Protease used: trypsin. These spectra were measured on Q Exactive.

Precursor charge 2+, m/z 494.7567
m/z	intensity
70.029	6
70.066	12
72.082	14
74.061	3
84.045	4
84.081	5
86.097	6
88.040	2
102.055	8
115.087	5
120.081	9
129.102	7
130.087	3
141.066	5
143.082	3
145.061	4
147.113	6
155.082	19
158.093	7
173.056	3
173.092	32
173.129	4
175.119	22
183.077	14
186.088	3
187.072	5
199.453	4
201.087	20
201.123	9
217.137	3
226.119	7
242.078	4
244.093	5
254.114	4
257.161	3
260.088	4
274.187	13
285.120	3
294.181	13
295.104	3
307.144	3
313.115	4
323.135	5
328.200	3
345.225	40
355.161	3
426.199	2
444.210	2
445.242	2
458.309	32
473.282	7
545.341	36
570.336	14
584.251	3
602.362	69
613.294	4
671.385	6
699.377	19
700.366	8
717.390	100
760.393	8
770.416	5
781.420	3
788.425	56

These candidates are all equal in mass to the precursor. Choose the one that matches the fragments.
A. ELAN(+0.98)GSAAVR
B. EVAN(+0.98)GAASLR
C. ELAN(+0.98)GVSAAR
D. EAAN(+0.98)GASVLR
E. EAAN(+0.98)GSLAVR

The answer is E. How many b and y ions match? 3 for A, 2 for B, 1 for C, 6 for D and 9 for E.

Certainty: 0.99
Assigned peaks: 72.082 -> immonium V, 84.045 -> immonium E-H2O, 86.097 -> immonium L/I, 102.055 -> a1, 115.087 -> internal-AA-CO, 143.082 -> internal-AA, 145.061 -> internal-GS, 158.093 -> y1-NH3, 173.056 -> internal-N(+0.98)G, 173.092 -> a2, 173.129 -> internal-SL-CO, 175.119 -> y1, 183.077 -> b2-H2O, 187.072 -> internal-AN(+0.98), 201.087 -> b2, 201.123 -> internal-SL, 242.078 -> internal-N(+0.98)GS-H2O, 244.093 -> internal-AN(+0.98)G, 254.114 -> b3-H2O, 257.161 -> y2-NH3, 260.088 -> internal-N(+0.98)GS, 274.187 -> y2, 328.200 -> y3-NH3, 345.225 -> y3, 458.309 -> y4, 545.341 -> y5, 602.362 -> y6, 699.377 -> y7-H2O, 700.366 -> y7-NH3, 717.390 -> y7, 770.416 -> y8-H2O, 788.425 -> y8